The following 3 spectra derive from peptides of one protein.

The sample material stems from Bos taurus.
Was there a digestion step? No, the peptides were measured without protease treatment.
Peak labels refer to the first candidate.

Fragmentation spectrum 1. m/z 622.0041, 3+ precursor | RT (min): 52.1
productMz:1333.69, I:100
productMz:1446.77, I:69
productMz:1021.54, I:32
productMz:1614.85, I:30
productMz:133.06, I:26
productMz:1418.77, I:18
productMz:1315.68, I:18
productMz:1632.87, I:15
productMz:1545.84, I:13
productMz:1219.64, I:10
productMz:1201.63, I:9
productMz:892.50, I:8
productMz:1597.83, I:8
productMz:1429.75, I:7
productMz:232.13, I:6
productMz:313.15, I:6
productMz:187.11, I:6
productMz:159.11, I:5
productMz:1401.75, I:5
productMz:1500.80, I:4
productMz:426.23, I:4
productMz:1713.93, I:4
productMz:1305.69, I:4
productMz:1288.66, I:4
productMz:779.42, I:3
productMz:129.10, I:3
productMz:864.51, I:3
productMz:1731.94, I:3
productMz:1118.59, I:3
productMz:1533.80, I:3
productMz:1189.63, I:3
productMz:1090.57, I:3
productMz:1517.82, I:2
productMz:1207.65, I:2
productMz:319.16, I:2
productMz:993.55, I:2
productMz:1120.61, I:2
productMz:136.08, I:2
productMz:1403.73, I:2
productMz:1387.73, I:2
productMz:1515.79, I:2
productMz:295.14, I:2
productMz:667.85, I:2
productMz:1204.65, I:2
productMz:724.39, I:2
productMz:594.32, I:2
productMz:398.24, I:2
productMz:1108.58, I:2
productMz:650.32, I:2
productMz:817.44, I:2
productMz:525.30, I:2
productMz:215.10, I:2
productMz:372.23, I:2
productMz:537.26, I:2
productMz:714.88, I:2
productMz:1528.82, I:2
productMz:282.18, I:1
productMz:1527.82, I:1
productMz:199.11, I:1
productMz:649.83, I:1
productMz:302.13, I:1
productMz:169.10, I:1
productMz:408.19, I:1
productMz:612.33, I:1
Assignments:
m/z 133.06: y1 +N
m/z 232.13: y2 +V
m/z 319.16: y3 +S
m/z 372.23: b3 +SKR
m/z 779.42: b6 +PFY
m/z 892.50: b7 +I
m/z 1021.54: b8 +E
m/z 1219.64: b10 +PT
m/z 1333.69: b11 +N
m/z 1446.77: b12 +I
m/z 1545.84: b13 +V
m/z 1632.87: b14 +S
m/z 1731.94: b15 +V
m/z 215.10: y2-NH3
m/z 302.13: y3-NH3
m/z 199.11: b2-NH3
m/z 1201.63: b10-H2O
m/z 1315.68: b11-H2O
m/z 1429.75: b12-NH3
m/z 714.88: b12-H2O++
m/z 1527.82: b13-H2O
m/z 1528.82: b13-NH3
m/z 1614.85: b14-H2O
m/z 1713.93: b15-H2O
m/z 864.51: a7
m/z 993.55: a8
m/z 1305.69: a11
m/z 1418.77: a12
m/z 159.11: VS-CO internal
m/z 169.10: VS-H2O internal
m/z 187.11: VS internal
m/z 295.14: PTN-H2O internal
m/z 313.15: PTN internal
m/z 408.19: PFY internal
m/z 426.23: PTNI internal
m/z 525.30: PTNIV internal
m/z 612.33: PTNIVS internal
m/z 650.32: PFYIE internal
m/z 136.08: imm Y
Peptide call: SKRPFYIEPTNIVSVN, 99%

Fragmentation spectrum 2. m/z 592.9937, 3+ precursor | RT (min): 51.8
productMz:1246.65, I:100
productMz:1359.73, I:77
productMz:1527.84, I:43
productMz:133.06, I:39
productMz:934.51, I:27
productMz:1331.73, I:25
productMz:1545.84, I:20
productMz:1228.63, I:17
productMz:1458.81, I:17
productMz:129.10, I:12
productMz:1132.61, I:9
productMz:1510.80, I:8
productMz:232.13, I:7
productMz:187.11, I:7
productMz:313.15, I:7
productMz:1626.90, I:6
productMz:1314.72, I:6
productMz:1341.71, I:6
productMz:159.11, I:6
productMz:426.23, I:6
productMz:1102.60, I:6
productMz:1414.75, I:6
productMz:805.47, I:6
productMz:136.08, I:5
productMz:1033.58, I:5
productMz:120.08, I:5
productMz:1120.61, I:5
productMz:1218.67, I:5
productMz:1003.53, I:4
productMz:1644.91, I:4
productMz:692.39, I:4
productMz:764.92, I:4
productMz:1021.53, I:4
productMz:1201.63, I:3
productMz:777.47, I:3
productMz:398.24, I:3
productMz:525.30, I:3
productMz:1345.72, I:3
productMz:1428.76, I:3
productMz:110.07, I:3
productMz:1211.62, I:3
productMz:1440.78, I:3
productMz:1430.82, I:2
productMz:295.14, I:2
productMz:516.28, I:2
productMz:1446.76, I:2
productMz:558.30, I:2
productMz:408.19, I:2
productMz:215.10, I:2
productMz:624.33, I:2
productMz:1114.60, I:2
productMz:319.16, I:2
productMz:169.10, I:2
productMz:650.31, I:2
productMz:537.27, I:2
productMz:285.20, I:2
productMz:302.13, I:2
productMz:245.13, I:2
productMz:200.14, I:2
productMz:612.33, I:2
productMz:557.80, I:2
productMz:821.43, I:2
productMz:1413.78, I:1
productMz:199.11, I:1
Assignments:
m/z 133.06: y1 +N
m/z 232.13: y2 +V
m/z 319.16: y3 +S
m/z 285.20: b2 +KR
m/z 692.39: b5 +PFY
m/z 805.47: b6 +I
m/z 934.51: b7 +E
m/z 516.28: b8++ +P
m/z 1132.61: b9 +T
m/z 1246.65: b10 +N
m/z 1359.73: b11 +I
m/z 1458.81: b12 +V
m/z 1545.84: b13 +S
m/z 1644.91: b14 +V
m/z 215.10: y2-NH3
m/z 302.13: y3-NH3
m/z 1114.60: b9-H2O
m/z 557.80: b9-H2O++
m/z 1440.78: b12-H2O
m/z 1527.84: b13-H2O
m/z 1626.90: b14-H2O
m/z 777.47: a6
m/z 1331.73: a11
m/z 1430.82: a12
m/z 159.11: VS-CO internal
m/z 169.10: VS-H2O internal
m/z 187.11: VS internal
m/z 199.11: PT internal
m/z 245.13: PF internal
m/z 295.14: PTN-H2O internal
m/z 313.15: PTN internal
m/z 408.19: PFY internal
m/z 426.23: PTNI internal
m/z 525.30: PTNIV internal
m/z 612.33: PTNIVS internal
m/z 650.31: PFYIE internal
m/z 120.08: imm F
m/z 136.08: imm Y
m/z 558.30: b9-H2O++ M+1
Peptide call: KRPFYIEPTNIVSVN, 99%

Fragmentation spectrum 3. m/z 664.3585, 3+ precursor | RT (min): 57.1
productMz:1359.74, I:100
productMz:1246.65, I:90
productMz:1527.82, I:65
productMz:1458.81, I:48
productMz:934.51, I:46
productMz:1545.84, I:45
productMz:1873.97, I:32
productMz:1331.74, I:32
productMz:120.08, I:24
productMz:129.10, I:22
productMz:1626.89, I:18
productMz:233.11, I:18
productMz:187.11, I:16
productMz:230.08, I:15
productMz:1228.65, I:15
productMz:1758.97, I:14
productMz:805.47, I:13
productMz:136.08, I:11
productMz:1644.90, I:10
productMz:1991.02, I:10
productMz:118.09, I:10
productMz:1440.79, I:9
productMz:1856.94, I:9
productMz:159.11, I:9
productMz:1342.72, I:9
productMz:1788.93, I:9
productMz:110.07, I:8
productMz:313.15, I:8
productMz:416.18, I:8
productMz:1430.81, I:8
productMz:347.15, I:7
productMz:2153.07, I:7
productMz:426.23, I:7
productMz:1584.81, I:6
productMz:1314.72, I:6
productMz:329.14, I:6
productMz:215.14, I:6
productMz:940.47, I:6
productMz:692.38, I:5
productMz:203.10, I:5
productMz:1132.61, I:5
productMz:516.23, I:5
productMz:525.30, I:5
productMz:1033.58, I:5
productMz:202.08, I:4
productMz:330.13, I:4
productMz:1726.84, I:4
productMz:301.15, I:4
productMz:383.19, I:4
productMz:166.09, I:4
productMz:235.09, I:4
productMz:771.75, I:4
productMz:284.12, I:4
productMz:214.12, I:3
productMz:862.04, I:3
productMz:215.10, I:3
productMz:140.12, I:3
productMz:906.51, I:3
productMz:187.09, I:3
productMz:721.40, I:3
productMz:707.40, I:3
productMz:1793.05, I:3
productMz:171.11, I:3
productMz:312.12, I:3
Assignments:
m/z 118.09: y1 +V
m/z 233.11: y2 +D
m/z 347.15: y3 +N
m/z 692.38: b5
m/z 805.47: b6 +I
m/z 934.51: b7 +E
m/z 1132.61: b9 +PT
m/z 1246.65: b10 +N
m/z 1359.74: b11 +I
m/z 1458.81: b12 +V
m/z 1545.84: b13 +S
m/z 1644.90: b14 +V
m/z 1873.97: b16 +ND
m/z 215.10: y2-H2O
m/z 329.14: y3-H2O
m/z 330.13: y3-NH3
m/z 516.23: y5-NH3
m/z 1228.65: b10-H2O
m/z 1342.72: b11-NH3
m/z 1440.79: b12-H2O
m/z 721.40: b12-NH3++
m/z 1527.82: b13-H2O
m/z 1626.89: b14-H2O
m/z 1856.94: b16-NH3
m/z 906.51: a7
m/z 1331.74: a11
m/z 1430.81: a12
m/z 159.11: VS-CO internal
m/z 187.11: VS internal
m/z 202.08: ND-CO internal
m/z 214.12: VN internal
m/z 230.08: ND internal
m/z 301.15: SVN internal
m/z 313.15: PTN internal
m/z 416.18: SVND internal
m/z 426.23: PTNI internal
m/z 525.30: PTNIV internal
m/z 120.08: imm F
m/z 136.08: imm Y
Peptide call: KRPFYIEPTNIVSVNDV, 99%

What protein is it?
Neutral amino acid transporter 9 (SLC38A9, A0A3Q1MJ94).

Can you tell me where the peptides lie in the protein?
SKRPFYIEPTNIVSVN (94-109), KRPFYIEPTNIVSVN (95-109), KRPFYIEPTNIVSVNDV (95-111).

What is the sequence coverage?
Of the 619 residues in the protein, the peptides cover 18, or 3%.